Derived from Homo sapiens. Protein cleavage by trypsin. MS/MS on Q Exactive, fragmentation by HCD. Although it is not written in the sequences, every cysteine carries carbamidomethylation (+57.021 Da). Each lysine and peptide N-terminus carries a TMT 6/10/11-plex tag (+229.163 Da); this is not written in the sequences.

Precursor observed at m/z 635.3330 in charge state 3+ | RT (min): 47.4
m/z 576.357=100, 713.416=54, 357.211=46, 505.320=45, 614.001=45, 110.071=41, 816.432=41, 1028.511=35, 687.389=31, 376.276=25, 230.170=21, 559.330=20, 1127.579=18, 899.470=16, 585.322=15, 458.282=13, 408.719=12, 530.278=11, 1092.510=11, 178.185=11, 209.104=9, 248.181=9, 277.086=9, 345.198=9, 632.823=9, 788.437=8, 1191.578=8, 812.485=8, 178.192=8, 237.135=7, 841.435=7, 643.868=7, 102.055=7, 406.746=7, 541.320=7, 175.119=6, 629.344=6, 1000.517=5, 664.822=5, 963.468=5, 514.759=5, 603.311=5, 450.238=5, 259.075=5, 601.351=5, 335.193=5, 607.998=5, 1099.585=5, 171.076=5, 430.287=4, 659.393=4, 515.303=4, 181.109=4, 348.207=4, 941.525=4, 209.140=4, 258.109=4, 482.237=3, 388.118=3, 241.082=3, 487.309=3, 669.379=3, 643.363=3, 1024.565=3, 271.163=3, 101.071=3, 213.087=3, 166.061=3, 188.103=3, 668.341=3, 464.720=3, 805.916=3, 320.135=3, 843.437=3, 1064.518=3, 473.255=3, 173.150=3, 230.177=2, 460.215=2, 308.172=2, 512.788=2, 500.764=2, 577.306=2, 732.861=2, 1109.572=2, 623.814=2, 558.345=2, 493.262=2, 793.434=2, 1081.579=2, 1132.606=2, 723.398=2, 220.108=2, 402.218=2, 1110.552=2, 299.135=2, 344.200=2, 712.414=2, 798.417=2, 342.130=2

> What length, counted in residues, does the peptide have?
Its length is 12 residues.

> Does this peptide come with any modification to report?
Yes, modified as follows: oxidation on M6.

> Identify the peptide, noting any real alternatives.
DLTQEM[Oxidation]EVHAEK (prob. 99%)

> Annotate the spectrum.
576.357 (y3), 713.416 (y4), 357.211 (y4²⁺), 505.320 (y2), 614.001 (precursor-CH4SO³⁺), 110.071 (H immonium), 816.432 (b5), 1028.511 (b7-CH4SO), 687.389 (b4), 376.276 (y1), 230.170 (whole tag), 559.330 (b3), 1127.579 (b8-CH4SO), 899.470 (b6-CH4SO), 458.282 (b2), 1092.510 (b7), 209.104 (internal-HA), 277.086 (internal-EM[Oxidation]), 345.198 (b1), 788.437 (a5), 1191.578 (b8), 812.485 (y5), 237.135 (internal-VH), 102.055 (E immonium), 406.746 (y5²⁺), 541.320 (b3-H2O), 664.822 (b9²⁺), 963.468 (b6), 259.075 (internal-EM[Oxidation]-H2O), 430.287 (a2), 659.393 (a4), 181.109 (internal-HA-CO), 348.207 (y4-H2O²⁺), 941.525 (y6), 209.140 (internal-VH-CO), 258.109 (internal-QE), 487.309 (y2-H2O), 669.379 (b4-H2O), 1024.565 (y7-CH4SO), 101.071 (Q immonium), 1064.518 (a7), 308.172 (internal-VHA), 558.345 (y3-H2O), 798.417 (b5-H2O)

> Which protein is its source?
Utrophin (UTRN, P46939), residues 2124 to 2135.

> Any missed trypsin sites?
Count: 0.